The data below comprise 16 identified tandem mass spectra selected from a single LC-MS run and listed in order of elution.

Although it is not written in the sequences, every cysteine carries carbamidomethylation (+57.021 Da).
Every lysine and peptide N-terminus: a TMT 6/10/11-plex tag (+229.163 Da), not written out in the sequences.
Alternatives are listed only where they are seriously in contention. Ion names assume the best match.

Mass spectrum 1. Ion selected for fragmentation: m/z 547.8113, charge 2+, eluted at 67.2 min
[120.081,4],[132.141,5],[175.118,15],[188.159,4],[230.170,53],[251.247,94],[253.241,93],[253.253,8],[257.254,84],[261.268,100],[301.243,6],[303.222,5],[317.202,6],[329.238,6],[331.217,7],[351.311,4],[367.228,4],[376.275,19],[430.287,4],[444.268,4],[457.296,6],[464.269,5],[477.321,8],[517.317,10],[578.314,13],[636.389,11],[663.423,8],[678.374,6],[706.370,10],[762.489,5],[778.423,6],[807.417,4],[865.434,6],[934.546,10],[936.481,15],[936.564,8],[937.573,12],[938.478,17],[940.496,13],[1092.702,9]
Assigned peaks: {"175.118": "y1 +R", "778.423": "y6", "317.202": "b1 +S", "464.269": "b2 +F", "578.314": "b3 +N", "706.370": "b4 +Q", "807.417": "b5 +T", "678.374": "a4", "120.081": "imm. F", "230.170": "intact tag"}
Possible sequences:
1. SFNQTLR 90%
Calculated monoisotopic mass: 1093.6083 Da; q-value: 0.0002

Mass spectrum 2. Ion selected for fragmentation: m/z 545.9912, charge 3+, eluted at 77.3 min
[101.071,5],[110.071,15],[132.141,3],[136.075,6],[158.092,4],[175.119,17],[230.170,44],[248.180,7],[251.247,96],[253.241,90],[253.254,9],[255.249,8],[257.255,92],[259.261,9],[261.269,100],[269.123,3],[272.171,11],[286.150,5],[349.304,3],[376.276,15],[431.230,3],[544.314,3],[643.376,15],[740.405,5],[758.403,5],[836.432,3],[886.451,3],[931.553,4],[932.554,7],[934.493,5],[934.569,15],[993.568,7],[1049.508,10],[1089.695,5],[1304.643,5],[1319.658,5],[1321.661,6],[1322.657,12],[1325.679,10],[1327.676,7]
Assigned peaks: {"175.119": "y1 +R", "431.230": "y3 +QQ", "544.314": "y4 +L", "643.376": "y5 +V", "758.403": "y6 +D", "886.451": "y7 +Q", "1049.508": "y8 +Y", "993.568": "b4", "158.092": "y1-NH3", "286.150": "y2-NH3", "740.405": "y6-H2O", "101.071": "imm. Q", "136.075": "imm. Y"}
Possible sequences:
1. KYQDVLQQR 90%
Calculated monoisotopic mass: 1634.9510 Da; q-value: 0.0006; From protein: Coiled-coil domain-containing protein 177-like (MGAL_10B049131, A0A8B6GLE7)

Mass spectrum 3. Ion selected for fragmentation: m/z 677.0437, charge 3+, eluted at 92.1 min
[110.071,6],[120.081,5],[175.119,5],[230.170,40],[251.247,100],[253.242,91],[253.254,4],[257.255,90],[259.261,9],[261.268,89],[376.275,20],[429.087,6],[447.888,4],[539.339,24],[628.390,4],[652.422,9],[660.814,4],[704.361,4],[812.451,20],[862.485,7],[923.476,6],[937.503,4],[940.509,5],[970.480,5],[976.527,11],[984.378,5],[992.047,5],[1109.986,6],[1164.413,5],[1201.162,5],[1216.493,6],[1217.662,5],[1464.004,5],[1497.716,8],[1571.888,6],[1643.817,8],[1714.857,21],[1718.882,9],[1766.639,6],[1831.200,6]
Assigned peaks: {"376.275": "y1 +K", "539.339": "y2 +Y", "652.422": "y3 +I", "812.451": "y4 +C", "940.509": "y5 +Q", "862.485": "b3 +CKD", "976.527": "b4 +N", "1217.662": "b6 +IQ", "923.476": "y5-NH3", "230.170": "intact tag"}
Possible sequences:
1. CKDNIQCIYK 99%
Calculated monoisotopic mass: 2028.1105 Da; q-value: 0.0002; From protein: Uncharacterized protein (MGAL_10B031612, A0A8B6EJW0)

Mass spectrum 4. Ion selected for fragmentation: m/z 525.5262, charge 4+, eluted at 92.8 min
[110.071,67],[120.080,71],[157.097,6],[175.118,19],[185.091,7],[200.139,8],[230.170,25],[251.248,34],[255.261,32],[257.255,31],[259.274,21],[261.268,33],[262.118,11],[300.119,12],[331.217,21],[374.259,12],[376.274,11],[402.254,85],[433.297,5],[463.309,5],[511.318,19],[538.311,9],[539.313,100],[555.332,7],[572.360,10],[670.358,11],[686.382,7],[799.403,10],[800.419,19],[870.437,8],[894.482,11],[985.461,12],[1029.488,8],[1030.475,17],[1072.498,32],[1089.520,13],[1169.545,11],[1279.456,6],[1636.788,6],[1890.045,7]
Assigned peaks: {"175.118": "y1 +R", "572.360": "y4 +QLR", "1089.520": "y9", "331.217": "b1 +T", "402.254": "b2 +A", "539.313": "b3 +H", "686.382": "b4 +F", "800.419": "b5 +N", "555.332": "y4-NH3", "670.358": "y5-NH3", "799.403": "y6-NH3", "870.437": "y7-NH3", "985.461": "y8-NH3", "1072.498": "y9-NH3", "1169.545": "y10-NH3", "374.259": "a2", "511.318": "a3", "157.097": "int. PS-CO", "185.091": "int. PS", "262.118": "int. FN", "300.119": "int. PSD", "110.071": "imm. H", "120.080": "imm. F", "230.170": "intact tag"}
Possible sequences:
1. TAHFNIPSDAEDQLRR 99%
Calculated monoisotopic mass: 2098.0759 Da; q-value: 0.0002; From protein: Ciliary microtubule inner protein 2C (MGAL_10B076447, A0A8B6CXZ8)

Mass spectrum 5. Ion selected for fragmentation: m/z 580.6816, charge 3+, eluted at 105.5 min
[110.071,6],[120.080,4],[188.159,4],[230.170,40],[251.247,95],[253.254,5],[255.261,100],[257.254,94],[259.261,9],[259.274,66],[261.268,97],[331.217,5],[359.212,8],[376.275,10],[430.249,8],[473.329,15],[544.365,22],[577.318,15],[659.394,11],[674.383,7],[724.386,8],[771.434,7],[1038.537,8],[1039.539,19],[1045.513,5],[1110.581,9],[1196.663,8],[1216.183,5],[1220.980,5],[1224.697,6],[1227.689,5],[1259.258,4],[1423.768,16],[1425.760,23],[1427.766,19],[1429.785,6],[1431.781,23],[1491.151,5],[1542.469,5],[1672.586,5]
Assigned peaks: {"376.275": "y1 +K", "473.329": "y2 +P", "544.365": "y3 +A", "659.394": "y4 +D", "359.212": "b1 +E", "430.249": "b2 +A", "577.318": "b3 +F", "724.386": "b4 +F", "1196.663": "b6 +KD", "331.217": "a1", "120.080": "imm. F", "230.170": "intact tag"}
Possible sequences:
1. EAFFKDAPK 90%
Calculated monoisotopic mass: 1739.0226 Da; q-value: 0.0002; From protein: Septin 7 (MGAL_10B012631, A0A8B6EAT0)

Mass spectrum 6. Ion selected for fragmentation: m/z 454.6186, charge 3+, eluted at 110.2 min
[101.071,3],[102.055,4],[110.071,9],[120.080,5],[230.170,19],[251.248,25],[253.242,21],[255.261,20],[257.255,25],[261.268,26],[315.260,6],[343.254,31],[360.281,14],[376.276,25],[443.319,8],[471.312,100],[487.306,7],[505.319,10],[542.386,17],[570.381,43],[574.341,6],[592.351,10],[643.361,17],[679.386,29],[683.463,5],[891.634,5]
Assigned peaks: {"376.276": "y1 +K", "505.319": "y2 +E", "592.351": "y3 +S", "679.386": "y4 +S", "343.254": "b1 +L", "471.312": "b2 +Q", "570.381": "b3 +V", "683.463": "b4 +L", "487.306": "y2-H2O", "574.341": "y3-H2O", "315.260": "a1", "443.319": "a2", "542.386": "a3", "101.071": "imm. Q", "102.055": "imm. E", "230.170": "intact tag"}
Possible sequences:
1. LQVLSSEK 99%
Calculated monoisotopic mass: 1360.8332 Da; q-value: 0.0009; From protein: Spectrin alpha (MGAL_10B045158, A0A8B6D810)

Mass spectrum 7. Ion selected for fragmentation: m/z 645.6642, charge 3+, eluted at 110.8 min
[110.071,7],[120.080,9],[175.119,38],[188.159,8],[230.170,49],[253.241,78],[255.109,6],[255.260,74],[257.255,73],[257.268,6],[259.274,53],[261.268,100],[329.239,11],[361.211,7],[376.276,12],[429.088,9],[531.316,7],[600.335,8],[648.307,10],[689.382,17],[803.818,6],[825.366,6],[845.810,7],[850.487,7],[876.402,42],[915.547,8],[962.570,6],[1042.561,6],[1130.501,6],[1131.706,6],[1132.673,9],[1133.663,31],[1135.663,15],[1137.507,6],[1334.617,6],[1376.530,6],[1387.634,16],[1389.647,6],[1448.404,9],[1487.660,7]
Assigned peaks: {"175.119": "y1 +R", "648.307": "y5", "876.402": "y7 +PM", "361.211": "b1 +M", "531.316": "b3 +AV", "689.382": "b5 +SA", "1130.501": "y9-NH3", "1387.634": "y12-NH3", "600.335": "b4-H2O", "1042.561": "b8-NH3", "120.080": "imm. F", "230.170": "intact tag"}
Possible sequences:
1. MAVSAVDRPMPNFDR 90%
Calculated monoisotopic mass: 1933.9705 Da; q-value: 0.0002; From protein: Erythrocyte membrane protein band 4.1 (MGAL_10B051816, A0A8B6ENJ2)

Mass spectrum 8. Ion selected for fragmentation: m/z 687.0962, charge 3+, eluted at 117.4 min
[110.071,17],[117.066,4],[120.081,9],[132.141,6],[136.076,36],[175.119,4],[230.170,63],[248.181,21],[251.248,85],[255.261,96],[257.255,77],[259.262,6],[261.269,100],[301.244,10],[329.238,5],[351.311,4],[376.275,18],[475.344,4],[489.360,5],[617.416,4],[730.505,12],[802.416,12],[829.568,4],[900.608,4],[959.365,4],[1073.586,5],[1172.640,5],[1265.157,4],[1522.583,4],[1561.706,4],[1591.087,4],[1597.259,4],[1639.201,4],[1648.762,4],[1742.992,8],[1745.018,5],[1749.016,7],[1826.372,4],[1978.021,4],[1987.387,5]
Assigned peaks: {"376.275": "y1 +K", "489.360": "y2 +L", "617.416": "y3 +Q", "730.505": "y4 +L", "829.568": "y5 +V", "900.608": "y6 +A", "329.238": "b1 +V", "802.416": "b5", "301.244": "a1", "230.170": "intact tag"}
Possible sequences:
1. VTEQDKAVLQLK 90%
Calculated monoisotopic mass: 2058.2657 Da; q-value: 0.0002; From protein: Charged multivesicular body protein 6 (MGAL_10B068798, A0A8B6F624)

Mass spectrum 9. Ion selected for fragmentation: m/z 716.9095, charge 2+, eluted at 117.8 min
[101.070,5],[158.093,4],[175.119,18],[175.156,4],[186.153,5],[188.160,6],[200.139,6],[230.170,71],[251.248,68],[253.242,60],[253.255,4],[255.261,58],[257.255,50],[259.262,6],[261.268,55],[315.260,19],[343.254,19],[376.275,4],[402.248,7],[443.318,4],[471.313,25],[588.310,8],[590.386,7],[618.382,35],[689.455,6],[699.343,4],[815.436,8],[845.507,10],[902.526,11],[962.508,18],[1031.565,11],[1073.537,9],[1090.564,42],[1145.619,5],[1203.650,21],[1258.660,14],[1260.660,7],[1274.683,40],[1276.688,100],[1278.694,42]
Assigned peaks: {"175.119": "y1 +R", "402.248": "y3 +NL", "588.310": "y5 +GE", "815.436": "y7 +VQ", "962.508": "y8 +F", "1090.564": "y9 +Q", "343.254": "b1 +L", "471.313": "b2 +Q", "618.382": "b3 +F", "845.507": "b5 +VQ", "902.526": "b6 +G", "1031.565": "b7 +E", "1145.619": "b8 +N", "158.093": "y1-NH3", "699.343": "y6-NH3", "1073.537": "y9-NH3", "315.260": "a1", "443.318": "a2", "590.386": "a3", "101.070": "imm. Q", "230.170": "intact tag"}
Possible sequences:
1. LQFVQGENLR 99%
Calculated monoisotopic mass: 1431.8037 Da; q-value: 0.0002; From protein: CCDC113/CCDC96 coiled-coil domain-containing protein (MGAL_10B014763, A0A8B6D3W8)

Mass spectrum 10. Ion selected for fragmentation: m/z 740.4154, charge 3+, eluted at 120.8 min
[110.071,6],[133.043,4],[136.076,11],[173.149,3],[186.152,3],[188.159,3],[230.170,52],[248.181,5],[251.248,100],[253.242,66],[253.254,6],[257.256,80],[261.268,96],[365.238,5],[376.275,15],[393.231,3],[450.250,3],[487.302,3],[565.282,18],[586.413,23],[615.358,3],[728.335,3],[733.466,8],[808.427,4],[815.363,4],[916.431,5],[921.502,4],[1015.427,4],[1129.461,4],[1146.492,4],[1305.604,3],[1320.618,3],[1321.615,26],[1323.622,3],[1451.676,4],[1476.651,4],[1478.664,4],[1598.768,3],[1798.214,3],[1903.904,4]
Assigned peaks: {"376.275": "y1 +K", "586.413": "y3 +PI", "733.466": "y4 +F", "393.231": "b1 +Y", "450.250": "b2 +G", "565.282": "b3 +D", "728.335": "b4 +Y", "815.363": "b5 +S", "808.427": "b11-H2O²⁺", "365.238": "a1", "136.076": "imm. Y", "230.170": "intact tag"}
Possible sequences:
1. YGDYSAEGGKFPIK 90%
Calculated monoisotopic mass: 2218.2243 Da; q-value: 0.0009; From protein: Tyrosine-protein kinase (MGAL_10B051733, A0A8B6C3T8)

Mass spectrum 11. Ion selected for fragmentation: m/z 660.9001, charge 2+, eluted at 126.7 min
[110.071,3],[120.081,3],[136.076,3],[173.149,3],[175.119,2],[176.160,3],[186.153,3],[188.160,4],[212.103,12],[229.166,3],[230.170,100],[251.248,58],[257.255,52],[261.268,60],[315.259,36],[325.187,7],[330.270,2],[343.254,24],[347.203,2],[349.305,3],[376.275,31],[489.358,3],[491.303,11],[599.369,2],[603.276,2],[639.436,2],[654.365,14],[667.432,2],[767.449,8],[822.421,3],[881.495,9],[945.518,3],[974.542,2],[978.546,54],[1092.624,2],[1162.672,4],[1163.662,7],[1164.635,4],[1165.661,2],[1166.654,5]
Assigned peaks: {"376.275": "y1 +K", "491.303": "y2 +D", "654.365": "y3 +Y", "767.449": "y4 +L", "881.495": "y5 +N", "978.546": "y6 +P", "343.254": "b1 +I", "667.432": "b4 +PNL", "945.518": "b6 +YD", "315.259": "a1", "639.436": "a4", "325.187": "int. PNL", "603.276": "int. PNLYD", "136.076": "imm. Y", "230.170": "intact tag"}
Possible sequences:
1. IPNLYDK 99%
Calculated monoisotopic mass: 1319.7855 Da; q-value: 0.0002; From protein: Proto-oncogene C-crk (MGAL_10B014423, A0A8B6EKI7)

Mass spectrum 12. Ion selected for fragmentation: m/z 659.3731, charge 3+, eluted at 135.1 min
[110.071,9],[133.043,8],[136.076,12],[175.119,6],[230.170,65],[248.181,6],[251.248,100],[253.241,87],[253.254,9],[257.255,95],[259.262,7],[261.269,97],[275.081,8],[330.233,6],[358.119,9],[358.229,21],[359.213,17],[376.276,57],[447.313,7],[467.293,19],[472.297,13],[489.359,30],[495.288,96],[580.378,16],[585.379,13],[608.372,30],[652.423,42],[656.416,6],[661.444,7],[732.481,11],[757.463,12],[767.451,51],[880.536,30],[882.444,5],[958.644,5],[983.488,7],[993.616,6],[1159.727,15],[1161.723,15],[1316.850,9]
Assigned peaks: {"376.276": "y1 +K", "489.359": "y2 +I", "652.423": "y3 +Y", "767.451": "y4 +D", "880.536": "y5 +I", "993.616": "y6 +L", "358.229": "b2 +GA", "495.288": "b3 +H", "608.372": "b4 +I", "882.444": "b6 +CN", "983.488": "b7 +T", "330.233": "a2", "467.293": "a3", "580.378": "a4", "110.071": "imm. H", "133.043": "imm. C(cam)", "136.076": "imm. Y", "230.170": "intact tag"}
Possible sequences:
1. GAHICNTLIDYIK 99%
Calculated monoisotopic mass: 1975.0967 Da; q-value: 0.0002; From protein: threonine--tRNA ligase (MGAL_10B042601, A0A8B6C556)

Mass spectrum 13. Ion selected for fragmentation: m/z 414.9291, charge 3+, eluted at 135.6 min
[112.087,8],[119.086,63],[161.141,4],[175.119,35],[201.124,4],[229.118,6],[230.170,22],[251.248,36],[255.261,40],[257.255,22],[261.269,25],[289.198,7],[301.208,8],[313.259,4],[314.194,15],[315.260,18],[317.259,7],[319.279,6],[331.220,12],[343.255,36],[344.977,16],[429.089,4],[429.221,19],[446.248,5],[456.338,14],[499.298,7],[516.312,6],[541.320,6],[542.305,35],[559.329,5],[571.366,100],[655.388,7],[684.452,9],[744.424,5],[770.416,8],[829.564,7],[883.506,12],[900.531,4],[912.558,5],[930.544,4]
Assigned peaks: {"175.119": "y1 +R", "331.220": "y2 +R", "446.248": "y3 +D", "559.329": "y4 +L", "900.531": "y7 +LDI", "343.255": "b1 +I", "456.338": "b2 +L", "571.366": "b3 +D", "684.452": "b4 +I", "912.558": "b6 +LD", "314.194": "y2-NH3", "429.221": "y3-NH3", "541.320": "y4-H2O", "542.305": "y4-NH3", "655.388": "y5-NH3", "770.416": "y6-NH3", "883.506": "y7-NH3", "315.260": "a1", "201.124": "int. LD-CO", "229.118": "int. LD", "112.087": "imm. R-NH3", "230.170": "intact tag"}
Possible sequences:
1. ILDILDRR 99%
Calculated monoisotopic mass: 1241.7659 Da; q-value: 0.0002; From protein: CARD domain-containing protein (MGAL_10B048292, A0A8B6CSE0)

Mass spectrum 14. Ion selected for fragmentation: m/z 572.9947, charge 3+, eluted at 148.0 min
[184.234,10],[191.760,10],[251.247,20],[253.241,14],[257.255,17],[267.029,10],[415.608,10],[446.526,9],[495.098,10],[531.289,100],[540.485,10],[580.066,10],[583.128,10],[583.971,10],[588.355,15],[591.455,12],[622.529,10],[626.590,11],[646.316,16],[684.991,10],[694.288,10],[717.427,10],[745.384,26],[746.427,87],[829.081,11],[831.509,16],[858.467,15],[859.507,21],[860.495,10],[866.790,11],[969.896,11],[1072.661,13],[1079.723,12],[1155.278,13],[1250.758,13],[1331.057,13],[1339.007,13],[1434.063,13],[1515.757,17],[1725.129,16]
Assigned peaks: {"531.289": "y5", "646.316": "y6 +D", "745.384": "y7 +V", "858.467": "y8 +L", "588.355": "b4", "746.427": "b6 +TG", "859.507": "b7 +L", "831.509": "a7"}
Possible sequences:
1. STGLTGLLVDPTSAR 90%
Calculated monoisotopic mass: 1715.9621 Da; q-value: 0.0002; From protein: NADH dehydrogenase (Ubiquinone) 1 alpha subcomplex subunit 5 (MGAL_10B064617, A0A8B6FVU5)

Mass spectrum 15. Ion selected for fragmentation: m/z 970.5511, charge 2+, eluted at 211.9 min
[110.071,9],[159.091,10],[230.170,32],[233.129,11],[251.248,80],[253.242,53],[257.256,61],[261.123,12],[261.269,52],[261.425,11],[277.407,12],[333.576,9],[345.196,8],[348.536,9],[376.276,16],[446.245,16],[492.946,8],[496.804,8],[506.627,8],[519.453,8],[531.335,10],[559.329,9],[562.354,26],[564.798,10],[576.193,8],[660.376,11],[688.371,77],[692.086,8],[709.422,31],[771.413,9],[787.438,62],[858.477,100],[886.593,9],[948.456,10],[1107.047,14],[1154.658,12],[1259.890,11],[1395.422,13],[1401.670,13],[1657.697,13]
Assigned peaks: {"376.276": "y1 +K", "562.354": "y2 +W", "709.422": "y3 +F", "345.196": "b1 +D", "446.245": "b2 +T", "559.329": "b3 +L", "688.371": "b4 +E", "787.438": "b5 +V", "858.477": "b6 +A", "531.335": "a3", "660.376": "a4", "233.129": "int. PY-CO", "261.123": "int. PY", "159.091": "imm. W", "230.170": "intact tag"}
Possible sequences:
1. DTLEVALPYFWK 99%
Calculated monoisotopic mass: 1939.0861 Da; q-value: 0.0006; From protein: Elongation factor 1-gamma (MGAL_10B038562, A0A8B6FH66)

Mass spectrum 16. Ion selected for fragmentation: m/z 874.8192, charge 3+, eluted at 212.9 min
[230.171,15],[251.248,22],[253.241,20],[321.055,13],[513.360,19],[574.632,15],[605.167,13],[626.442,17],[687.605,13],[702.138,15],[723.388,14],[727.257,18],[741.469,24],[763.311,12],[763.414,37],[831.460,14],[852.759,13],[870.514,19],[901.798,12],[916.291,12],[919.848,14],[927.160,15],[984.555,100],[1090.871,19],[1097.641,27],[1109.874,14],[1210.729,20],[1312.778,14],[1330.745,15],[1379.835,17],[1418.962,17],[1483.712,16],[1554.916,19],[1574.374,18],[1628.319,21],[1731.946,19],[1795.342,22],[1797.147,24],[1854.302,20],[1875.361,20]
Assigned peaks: {"763.414": "y6", "513.360": "b3 +IGI", "626.442": "b4 +I", "741.469": "b5 +D", "870.514": "b6 +E", "984.555": "b7 +N", "1097.641": "b8 +L", "1210.729": "b9 +I", "230.171": "intact tag"}
Possible sequences:
1. IGIIDENLITFSSNLGTGDGK 90%
Calculated monoisotopic mass: 2621.4318 Da; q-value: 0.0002; From protein: SCO-spondin (MGAL_10B040589, A0A8B6DPQ0)

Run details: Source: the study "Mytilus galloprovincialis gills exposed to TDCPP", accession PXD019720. Sample origin: Mytilus galloprovincialis. Protease used: trypsin. Recorded on LTQ Orbitrap Elite.